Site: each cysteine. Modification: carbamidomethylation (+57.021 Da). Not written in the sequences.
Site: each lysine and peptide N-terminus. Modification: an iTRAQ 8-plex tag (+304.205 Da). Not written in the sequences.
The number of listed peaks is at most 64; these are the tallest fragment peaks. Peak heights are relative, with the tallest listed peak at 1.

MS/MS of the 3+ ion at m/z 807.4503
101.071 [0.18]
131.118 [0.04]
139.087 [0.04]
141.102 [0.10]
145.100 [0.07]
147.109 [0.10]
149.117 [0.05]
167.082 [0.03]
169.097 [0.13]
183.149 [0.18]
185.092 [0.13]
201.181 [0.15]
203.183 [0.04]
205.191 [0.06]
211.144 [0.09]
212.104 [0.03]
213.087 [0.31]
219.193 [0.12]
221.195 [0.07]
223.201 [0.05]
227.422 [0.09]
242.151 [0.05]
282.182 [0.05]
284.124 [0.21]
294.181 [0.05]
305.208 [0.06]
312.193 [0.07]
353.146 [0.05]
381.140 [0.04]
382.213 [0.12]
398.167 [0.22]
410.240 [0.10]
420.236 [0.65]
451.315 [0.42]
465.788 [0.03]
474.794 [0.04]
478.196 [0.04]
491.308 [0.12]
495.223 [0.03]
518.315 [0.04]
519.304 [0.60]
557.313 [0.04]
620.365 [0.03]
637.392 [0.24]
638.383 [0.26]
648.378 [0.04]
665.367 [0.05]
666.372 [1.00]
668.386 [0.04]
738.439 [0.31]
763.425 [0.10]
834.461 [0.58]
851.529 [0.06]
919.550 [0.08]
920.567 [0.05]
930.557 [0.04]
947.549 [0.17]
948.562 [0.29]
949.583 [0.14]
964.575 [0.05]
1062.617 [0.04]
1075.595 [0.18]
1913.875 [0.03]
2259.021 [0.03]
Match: DVFPALQPDANPLTWK
Confidence: 0.99
Molecular formula: C99[13C]14H174N26[15N]2O30 | Monoisotopic mass: 2419.3361 Da | Precursor error: -2.9 ppm | Bond coverage: 13 of 15 | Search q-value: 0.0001 | Protein match: Alpha-aminoadipic semialdehyde synthase, mitochondrial (AASS, A0A452E0Y4) | Taxon: Capra hircus | Residues the ladder does not order: P8-A10
Fragment annotation: immonium Q 101.071; int(PA-CO) 141.102; int(PA) 169.097; int(PL-CO) 183.149; int(PD-CO) 185.092; int(PL) 211.144; int(NP) 212.104; int(PD) 213.087; int(PDA) 284.124; whole tag 305.208; int(PDAN) 398.167; int(PALQ) 410.240; b_1 420.236; y_1 451.315; y_5-H2O++ 465.788; y_5++ 474.794; a_2 491.308; b_2 519.304; y_2-NH3 620.365; y_2 637.392; a_3 638.383; b_3 666.372; y_3 738.439; b_4 763.425; b_5 834.461; y_4 851.529; a_6 919.550; y_5-H2O 930.557; b_6 947.549; y_6 1062.617; b_7 1075.595

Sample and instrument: Species sampled: Capra hircus. Sample conditions: strain: Anhui white goat; material: ovary; itraq mix: prepubertal and pubertal ovaries. Proteins were subjected to digestion with trypsin. Measured on Q Exactive HF.